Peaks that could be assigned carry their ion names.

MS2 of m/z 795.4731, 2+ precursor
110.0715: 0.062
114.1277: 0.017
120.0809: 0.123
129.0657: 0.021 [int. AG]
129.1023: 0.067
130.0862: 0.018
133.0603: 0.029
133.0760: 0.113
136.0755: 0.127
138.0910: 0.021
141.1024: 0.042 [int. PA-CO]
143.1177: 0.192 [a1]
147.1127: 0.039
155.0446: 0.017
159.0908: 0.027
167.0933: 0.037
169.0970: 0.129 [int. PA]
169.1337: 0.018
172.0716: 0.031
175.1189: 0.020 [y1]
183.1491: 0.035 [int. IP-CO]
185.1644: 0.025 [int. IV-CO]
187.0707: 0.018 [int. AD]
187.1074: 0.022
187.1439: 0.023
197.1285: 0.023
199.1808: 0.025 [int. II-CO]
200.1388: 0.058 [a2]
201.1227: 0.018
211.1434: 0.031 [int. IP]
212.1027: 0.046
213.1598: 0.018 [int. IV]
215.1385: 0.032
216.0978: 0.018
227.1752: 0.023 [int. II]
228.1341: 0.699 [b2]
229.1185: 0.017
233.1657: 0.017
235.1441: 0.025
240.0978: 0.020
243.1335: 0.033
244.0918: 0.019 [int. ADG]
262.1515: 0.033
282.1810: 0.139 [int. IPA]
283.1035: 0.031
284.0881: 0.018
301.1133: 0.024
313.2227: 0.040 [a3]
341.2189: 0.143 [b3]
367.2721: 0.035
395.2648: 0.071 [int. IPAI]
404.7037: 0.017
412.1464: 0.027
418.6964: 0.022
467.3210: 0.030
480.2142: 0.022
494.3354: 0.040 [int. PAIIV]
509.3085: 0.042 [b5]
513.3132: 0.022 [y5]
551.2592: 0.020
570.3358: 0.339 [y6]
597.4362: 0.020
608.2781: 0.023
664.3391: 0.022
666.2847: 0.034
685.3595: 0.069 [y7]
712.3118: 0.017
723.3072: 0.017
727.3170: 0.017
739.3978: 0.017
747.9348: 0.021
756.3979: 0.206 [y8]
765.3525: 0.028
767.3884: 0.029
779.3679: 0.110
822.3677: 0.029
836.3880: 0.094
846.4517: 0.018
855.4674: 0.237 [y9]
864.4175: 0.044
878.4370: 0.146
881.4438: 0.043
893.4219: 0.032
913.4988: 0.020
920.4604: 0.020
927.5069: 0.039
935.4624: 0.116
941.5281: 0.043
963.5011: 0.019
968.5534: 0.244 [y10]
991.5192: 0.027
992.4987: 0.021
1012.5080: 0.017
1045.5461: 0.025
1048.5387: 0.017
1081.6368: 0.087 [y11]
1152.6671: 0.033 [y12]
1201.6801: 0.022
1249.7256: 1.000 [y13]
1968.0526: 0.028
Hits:
* [+57.0215]-LGIPAIIVADGPAGLR	75%
* something else	25%
Measured neutral mass: 1588.932 Da

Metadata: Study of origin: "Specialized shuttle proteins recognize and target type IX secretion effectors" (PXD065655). Taxon: Flavobacterium johnsoniae. Sample details: strain: CJ1827 (streptomycin-resistant derivative of ATCC 17061); material: cell lysate; medium: Casitone Yeast Extract (CYE); extract: anti-GFP co-immunoprecipitation after DSSO cross-linking. Cleaved with trypsin. Measurements were performed with Q Exactive Plus as the instrument. Multiply charged fragments may be listed at their singly charged m/z, since the data were charge-deconvoluted.